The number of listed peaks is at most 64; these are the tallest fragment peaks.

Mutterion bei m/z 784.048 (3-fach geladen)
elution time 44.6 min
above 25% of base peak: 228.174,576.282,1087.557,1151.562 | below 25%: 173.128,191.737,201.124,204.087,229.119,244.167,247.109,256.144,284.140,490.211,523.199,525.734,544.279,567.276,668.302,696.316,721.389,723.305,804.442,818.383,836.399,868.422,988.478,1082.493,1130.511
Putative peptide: TVC(cam)SFQIYTVPWM(ox)GTMSVVK [0.85]
Matched intensity: 49%
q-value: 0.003
Species: Equus caballus
Fragment annotation: {"173.13": "y3++", "201.12": "b2+", "523.20": "int C(cam)SFQ", "544.28": "y10-CH4SO++", "567.28": "y10-H2O++", "576.28": "y10++", "721.39": "y7+", "723.31": "b6+", "818.38": "b7-H2O+", "836.40": "b7+", "868.42": "y8+", "1082.49": "b9-H2O+", "1087.56": "y10-CH4SO+", "1151.56": "y10+"}

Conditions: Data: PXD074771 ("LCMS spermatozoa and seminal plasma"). The sample was prepared from Equus caballus. Recorded for this sample: material: spermatozoa (semen pellet). For digestion, trypsin was used. Acquired on Q Exactive HF with HCD.